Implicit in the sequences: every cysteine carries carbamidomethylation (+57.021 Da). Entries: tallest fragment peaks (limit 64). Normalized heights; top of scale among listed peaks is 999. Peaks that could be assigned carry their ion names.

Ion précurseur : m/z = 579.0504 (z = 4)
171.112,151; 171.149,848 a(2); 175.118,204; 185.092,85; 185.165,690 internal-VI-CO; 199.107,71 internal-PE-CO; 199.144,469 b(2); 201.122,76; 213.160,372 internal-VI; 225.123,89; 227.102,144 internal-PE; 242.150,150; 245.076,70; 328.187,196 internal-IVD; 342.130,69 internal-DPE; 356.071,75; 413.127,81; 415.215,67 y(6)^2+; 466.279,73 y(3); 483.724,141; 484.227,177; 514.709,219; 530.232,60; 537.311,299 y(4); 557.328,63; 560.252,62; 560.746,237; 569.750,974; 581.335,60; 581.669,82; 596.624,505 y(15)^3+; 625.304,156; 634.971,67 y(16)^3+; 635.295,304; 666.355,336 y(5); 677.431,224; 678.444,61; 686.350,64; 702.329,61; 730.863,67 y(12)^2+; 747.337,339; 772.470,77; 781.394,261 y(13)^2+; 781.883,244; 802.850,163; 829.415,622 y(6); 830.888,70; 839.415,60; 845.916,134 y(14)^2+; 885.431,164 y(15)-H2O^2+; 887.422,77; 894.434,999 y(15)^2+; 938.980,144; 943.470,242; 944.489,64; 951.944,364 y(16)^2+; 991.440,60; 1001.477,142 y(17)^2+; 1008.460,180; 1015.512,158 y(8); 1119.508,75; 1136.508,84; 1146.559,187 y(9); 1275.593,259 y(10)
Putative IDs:
#1 VVIVDPETGKEMSVYEAYRK (99%)
Modified residues: none | Calculated monoisotopic mass: 2312.1722 Da | Explained intensity: 57% | Bond coverage: 14 of 19 | Neutral mass: 2312.172 Da | Residues the ladder does not order: G9-K10, S13-V14, Y18-K20

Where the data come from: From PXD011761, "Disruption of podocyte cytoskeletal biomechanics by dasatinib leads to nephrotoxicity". Sample source (organism): Mus musculus. Sample conditions: strain: conditionally immortalized mouse podocyte line; material: differentiated podocytes (cultured cells); treatment: dasatinib; dose: 2 µM; time: 1 h treatment; extract: phosphotyrosine immunoprecipitation, in-gel trypsin digest. Proteins were cut into peptides with trypsin. Tandem mass spectra were obtained on Q Exactive.